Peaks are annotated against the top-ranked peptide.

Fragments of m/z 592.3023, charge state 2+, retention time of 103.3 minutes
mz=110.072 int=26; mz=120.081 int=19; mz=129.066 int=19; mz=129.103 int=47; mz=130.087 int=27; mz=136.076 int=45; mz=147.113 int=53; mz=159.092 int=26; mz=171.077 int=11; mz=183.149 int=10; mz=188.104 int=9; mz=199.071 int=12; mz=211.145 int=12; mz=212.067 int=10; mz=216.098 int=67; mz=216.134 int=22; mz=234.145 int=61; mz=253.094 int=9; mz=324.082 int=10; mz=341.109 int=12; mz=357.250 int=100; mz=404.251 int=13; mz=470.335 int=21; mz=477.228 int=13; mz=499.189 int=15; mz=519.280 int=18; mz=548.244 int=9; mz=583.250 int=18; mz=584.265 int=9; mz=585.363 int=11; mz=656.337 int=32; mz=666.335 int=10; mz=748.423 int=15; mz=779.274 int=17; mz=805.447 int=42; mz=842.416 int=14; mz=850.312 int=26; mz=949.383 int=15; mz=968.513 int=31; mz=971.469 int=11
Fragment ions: 147.113 y1, 357.250 y3, 470.335 y4, 585.363 y5, 748.423 y6, 805.447 y7, 968.513 y8, 216.098 b2, 129.103 y1-H2O, 130.087 y1-NH3, 199.071 b2-NH3, 188.104 a2, 183.149 internal IP-CO, 211.145 internal IP, 136.076 imm. Y
Candidate sequences:
#1 TNYGYDIPLK - confident
Mods: none; Elemental formula: C55H82N12O17; Mass error: -1.7 ppm; Bonds covered: 7 of 9; Source protein: Proteasome subunit alpha type (PSMA3, Q5ZLI2); Protein positions: 101-110; Species: Gallus gallus; Measured neutral mass: 1182.590 Da

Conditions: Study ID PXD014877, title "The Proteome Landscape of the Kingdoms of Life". Experimental condition: organism: Gallus gallus; fraction: high-pH fraction 7. The protease used was trypsin. Data were collected with HCD fragmentation on Q Exactive.